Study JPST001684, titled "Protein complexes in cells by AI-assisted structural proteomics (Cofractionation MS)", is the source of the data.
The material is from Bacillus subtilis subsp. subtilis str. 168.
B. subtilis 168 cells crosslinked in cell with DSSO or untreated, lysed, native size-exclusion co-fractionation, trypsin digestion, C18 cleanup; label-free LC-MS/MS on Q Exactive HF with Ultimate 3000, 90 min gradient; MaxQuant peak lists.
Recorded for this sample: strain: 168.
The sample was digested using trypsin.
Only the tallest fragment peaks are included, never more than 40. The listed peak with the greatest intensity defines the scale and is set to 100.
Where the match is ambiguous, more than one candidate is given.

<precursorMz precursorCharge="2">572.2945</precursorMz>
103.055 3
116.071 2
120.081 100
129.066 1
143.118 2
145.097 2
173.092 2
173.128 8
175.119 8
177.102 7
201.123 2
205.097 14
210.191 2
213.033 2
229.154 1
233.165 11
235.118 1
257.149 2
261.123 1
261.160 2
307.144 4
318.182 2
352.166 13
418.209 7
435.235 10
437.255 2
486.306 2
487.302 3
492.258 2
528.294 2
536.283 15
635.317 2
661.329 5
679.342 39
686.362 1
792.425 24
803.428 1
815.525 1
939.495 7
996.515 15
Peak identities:
175.119 → y1
435.235 → y3
536.283 → y4
679.342 → y5
792.425 → y6
939.495 → y7
996.515 → y8
205.097 → b2
352.166 → b3
418.209 → y3-NH3
661.329 → y5-H2O
177.102 → a2
229.154 → internal-IE[Methyl]-CO
233.165 → internal-FI-CO
257.149 → internal-IE[Methyl]
261.123 → internal-PY
261.160 → internal-FI
318.182 → internal-GFI
120.081 → imm F
Top hit: FGFIE[Methyl]TPYR 90%
Molecular formula: C56H78N12O14
Calculated monoisotopic mass: 1142.5760 Da
Precursor error: -1.4 ppm
Matched intensity: 86%
Cleavages seen: 7 of 8
Species: Bacillus subtilis
Neutral mass: 1142.574 Da
Residues whose order the peaks leave open: P7-Y8